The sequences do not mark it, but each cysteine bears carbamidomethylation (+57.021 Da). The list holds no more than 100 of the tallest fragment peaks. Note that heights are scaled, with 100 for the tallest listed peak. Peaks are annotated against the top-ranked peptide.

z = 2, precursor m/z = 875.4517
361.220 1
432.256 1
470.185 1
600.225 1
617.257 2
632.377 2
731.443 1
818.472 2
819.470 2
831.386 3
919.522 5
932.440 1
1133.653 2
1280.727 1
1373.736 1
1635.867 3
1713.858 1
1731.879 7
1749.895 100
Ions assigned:
mz,ion
361.220,y3
432.256,y4
470.185,b4
600.225,b5-17
617.257,b5
632.377,y6
731.443,y7
818.472,y8
831.386,b6
919.522,y9
932.440,b7
1133.653,y10
1280.727,y11
1635.867,y14
1749.895,precursor
Candidates:
1. NPEEFK[hydroxyisobutyryl]TSVSLAVSR: 90%
Mods: hydroxyisobutyrylation on K6; Molecular formula: C76H124N20O27; Precursor mass error: -3.2 ppm; Share of listed intensity explained: 92%; Protein's organism: Mus musculus; Stretches of unproven order: P2-E4, S10-L11, V13-R15

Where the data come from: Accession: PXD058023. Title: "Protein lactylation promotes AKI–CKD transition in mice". Taxon: Mus musculus. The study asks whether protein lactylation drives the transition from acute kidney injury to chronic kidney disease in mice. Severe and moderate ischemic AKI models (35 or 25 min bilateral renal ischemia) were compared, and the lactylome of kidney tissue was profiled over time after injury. The sample: material: kidney. For digestion, trypsin was used. Recorded on timsTOF Pro. Charge deconvolution was applied to those fragments whose charge was readable.